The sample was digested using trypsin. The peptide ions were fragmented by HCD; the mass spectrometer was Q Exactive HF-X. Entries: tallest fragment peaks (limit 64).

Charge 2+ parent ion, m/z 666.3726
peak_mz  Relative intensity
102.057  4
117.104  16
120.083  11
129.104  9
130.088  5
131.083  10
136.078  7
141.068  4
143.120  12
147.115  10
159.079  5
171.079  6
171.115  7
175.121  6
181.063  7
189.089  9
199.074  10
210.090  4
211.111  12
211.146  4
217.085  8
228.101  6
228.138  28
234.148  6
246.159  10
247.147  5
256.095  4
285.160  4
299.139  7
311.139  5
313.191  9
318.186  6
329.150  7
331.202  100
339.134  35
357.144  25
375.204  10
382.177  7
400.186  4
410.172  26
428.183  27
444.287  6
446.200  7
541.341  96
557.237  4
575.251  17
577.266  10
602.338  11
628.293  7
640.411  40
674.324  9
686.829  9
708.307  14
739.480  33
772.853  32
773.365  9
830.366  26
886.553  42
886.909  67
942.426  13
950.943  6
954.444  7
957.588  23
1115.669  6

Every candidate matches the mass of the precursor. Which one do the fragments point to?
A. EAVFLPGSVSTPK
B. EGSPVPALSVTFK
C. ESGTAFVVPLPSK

C = ESGTAFVVPLPSK. In terms of matched b and y ions, the counts are 1 for A, 1 for B and 10 for C.

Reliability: 99%
Fragment matches: {"147.115": "y(1)", "234.148": "y(2)", "331.202": "y(3)", "444.287": "y(4)", "541.341": "y(5)", "640.411": "y(6)", "739.480": "y(7)", "886.553": "y(8)", "957.588": "y(9)", "1115.669": "y(11)", "217.085": "b(2)", "129.104": "y(1)-H2O", "130.088": "y(1)-NH3", "313.191": "y(3)-H2O", "199.074": "b(2)-H2O", "256.095": "b(3)-H2O", "357.144": "b(4)-H2O", "428.183": "b(5)-H2O", "575.251": "b(6)-H2O", "674.324": "b(7)-H2O", "102.057": "a(1)", "189.089": "a(2)", "131.083": "int GT-CO", "141.068": "int GT-H2O", "159.079": "int GT", "211.146": "int PL", "247.147": "int FV", "318.186": "int AFV", "120.083": "imm F"}
Probable second peptide in the scan: VQIDGDRFDFVMSDEAR, 3+, precursor 667.32. Ions: y(1) 175.121, b(2) 228.138, y(2) 246.159, y(3) 375.204, y(5) 577.266, y(6) 708.307, y(8) 954.444